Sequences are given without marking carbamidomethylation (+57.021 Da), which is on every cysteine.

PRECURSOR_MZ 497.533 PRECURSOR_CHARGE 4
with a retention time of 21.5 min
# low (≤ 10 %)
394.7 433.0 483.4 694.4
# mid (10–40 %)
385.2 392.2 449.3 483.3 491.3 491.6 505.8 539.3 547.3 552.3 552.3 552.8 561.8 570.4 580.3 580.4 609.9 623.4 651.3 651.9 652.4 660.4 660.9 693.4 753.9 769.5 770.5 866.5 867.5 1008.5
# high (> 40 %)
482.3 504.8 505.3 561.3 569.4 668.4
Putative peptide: KTQGPRDPQLPTVSPLPR
Confidence in the match: firm
Elemental formula: C87H147N27O26
Calculated monoisotopic mass: 1986.1011 Da
Matched intensity: 60%
Bond coverage: 7 of 17
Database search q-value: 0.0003
Taxon: Homo sapiens
Neutral mass: 1986.103 Da
Residues the ladder does not order: K1-D7, P8-Q9, T12-V13, L16-R18
Identified fragments:
- 482.3: y(4)
- 569.4: y(5)
- 561.3: b(10)^2
- 504.8: b(9)^2
- 668.4: y(6) or b(6)
- 570.4: y(5)+i
- 769.5: y(7)
- 483.3: y(4)+i
- 552.3: y(5)-NH3 or b(10)-H2O^2
- 660.4: b(12)^2 or y(12)^2
- 866.5: y(8)
- 770.5: y(7)+i
- 392.2: b(7)^2
- 867.5: y(8)+i
- 1008.5: b(9)
- 609.9: b(11)^2
- 385.2: y(3)

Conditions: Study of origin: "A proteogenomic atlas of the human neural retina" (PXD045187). Species sampled: Homo sapiens. The sample: material: neural retina; clinical group: healthy (no visual impairment). The protease here was chymotrypsin. Acquisition instrument: timsTOF Pro 2. Expect fragment mass errors of up to 0.5 m/z.